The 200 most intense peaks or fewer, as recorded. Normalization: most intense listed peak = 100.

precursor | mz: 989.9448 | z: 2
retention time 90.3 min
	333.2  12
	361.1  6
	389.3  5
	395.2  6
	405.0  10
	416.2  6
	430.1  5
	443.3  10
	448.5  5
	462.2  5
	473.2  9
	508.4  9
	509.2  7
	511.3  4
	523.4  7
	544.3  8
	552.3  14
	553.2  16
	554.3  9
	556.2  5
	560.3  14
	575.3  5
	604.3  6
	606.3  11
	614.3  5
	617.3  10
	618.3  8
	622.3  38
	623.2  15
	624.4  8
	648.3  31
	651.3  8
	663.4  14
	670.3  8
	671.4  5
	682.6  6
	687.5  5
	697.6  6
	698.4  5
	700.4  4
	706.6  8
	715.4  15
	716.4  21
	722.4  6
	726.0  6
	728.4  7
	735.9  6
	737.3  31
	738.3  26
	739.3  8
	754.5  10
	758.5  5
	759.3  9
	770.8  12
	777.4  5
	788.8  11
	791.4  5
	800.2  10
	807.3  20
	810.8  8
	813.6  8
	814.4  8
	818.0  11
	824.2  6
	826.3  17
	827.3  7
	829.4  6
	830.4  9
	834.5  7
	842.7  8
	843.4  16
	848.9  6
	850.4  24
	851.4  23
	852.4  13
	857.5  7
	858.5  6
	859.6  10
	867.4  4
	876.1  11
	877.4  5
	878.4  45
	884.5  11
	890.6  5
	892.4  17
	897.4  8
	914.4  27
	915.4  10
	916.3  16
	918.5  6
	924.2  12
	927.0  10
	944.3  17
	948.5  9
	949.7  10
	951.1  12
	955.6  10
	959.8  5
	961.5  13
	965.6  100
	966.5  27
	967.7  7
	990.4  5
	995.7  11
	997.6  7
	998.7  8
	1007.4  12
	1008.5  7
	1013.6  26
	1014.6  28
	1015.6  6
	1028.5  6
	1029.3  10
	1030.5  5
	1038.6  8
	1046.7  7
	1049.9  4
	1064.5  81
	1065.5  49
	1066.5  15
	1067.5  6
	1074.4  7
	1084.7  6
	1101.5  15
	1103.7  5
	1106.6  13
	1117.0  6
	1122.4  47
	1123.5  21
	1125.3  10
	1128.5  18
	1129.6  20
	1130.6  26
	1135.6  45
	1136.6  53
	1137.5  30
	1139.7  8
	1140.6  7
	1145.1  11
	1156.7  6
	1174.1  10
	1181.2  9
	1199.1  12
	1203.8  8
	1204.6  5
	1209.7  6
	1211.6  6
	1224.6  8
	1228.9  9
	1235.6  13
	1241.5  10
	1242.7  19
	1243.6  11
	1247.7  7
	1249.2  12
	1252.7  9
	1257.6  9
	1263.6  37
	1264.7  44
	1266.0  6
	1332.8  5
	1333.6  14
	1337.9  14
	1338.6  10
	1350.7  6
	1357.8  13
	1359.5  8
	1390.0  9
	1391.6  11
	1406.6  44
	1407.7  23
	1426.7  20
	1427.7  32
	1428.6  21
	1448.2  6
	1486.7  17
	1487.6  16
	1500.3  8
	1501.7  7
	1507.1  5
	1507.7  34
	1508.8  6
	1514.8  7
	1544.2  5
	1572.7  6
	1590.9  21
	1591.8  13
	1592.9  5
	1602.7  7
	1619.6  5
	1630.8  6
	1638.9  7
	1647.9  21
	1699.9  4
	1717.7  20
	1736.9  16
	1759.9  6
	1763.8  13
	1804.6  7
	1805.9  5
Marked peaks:
* 333.2 = y3
* 389.3 = b4
* 552.3 = b5
* 604.3 = y5-H2O
* 622.3 = y5
* 623.2 = y5 isotope
* 687.5 = a6
* 715.4 = b6
* 737.3 = y6
* 843.4 = b7
* 850.4 = y7
* 897.4 = b8-NH3
* 965.6 = y8
* 966.5 = y8 isotope
* 1013.6 = b9
* 1064.5 = y9
* 1065.5 = y9 isotope
* 1128.5 = b10
* 1135.6 = y10
* 1224.6 = b11-NH3
* 1263.6 = y11
* 1338.6 = b12-H2O
* 1426.7 = y12
* 1572.7 = y13-NH3
Candidate: GFLAYYQAVDLDEC(cam)ASR at M+1 (prob. 85%)
PTMs: carbamidomethylation on C14 | Theoretical neutral mass: 1976.8938 Da | Explained intensity: 24% | From protein: Complement C1r subcomponent (C1R, P00736) | Taxon: Homo sapiens | Observed mass: 1977.875 Da (M+1 peak) | Order not shown by the fragments: G1-A4, E13-C14, A15-R17

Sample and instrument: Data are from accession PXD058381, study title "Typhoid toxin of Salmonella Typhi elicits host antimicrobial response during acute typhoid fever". Origin (species): Homo sapiens. Sample details: material: blood plasma, immunodepleted of 14 abundant proteins. Digestion of the proteins employed trypsin. Setup: LTQ Orbitrap Elite, CID. MS2 resolution: low (0.5 m/z tolerance).